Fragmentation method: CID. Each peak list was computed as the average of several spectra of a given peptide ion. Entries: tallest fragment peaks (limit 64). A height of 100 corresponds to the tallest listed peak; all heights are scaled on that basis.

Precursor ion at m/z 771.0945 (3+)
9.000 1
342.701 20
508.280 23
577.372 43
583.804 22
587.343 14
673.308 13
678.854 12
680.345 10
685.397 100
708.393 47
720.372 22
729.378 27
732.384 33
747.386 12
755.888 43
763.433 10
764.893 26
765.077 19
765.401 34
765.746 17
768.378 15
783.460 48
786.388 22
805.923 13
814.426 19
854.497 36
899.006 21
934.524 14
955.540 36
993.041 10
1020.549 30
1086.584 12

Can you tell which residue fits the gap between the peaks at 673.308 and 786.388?
The spacing of 113.080 matches leucine or isoleucine (L/I), whose residue mass is 113.084.

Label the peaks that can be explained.
587.34 [y(5)], 342.70 [y(6)^2], 783.46 [y(7)], 854.50 [y(8)], 955.54 [y(9)], 1086.58 [y(10)], 763.43 [y(14)^2], 899.01 [y(17)^2], 934.52 [y(18)^2], 1020.55 [y(20)^2], 673.31 [b(8)], 786.39 [b(9)], 678.85 [b(14)^2], 729.38 [b(15)^2], 764.89 [b(16)^2], 814.43 [b(17)^2], 768.38 [b(9)-H2O], 720.37 [b(15)-H2O^2], 755.89 [b(16)-H2O^2], 765.08 [prec-H2O^3], 765.40 [prec-NH3^3], 765.75 [prec-NH3^3 M+1]

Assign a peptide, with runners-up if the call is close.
{"GTLGDASALKPTLMTAVPAILDR": 0.99}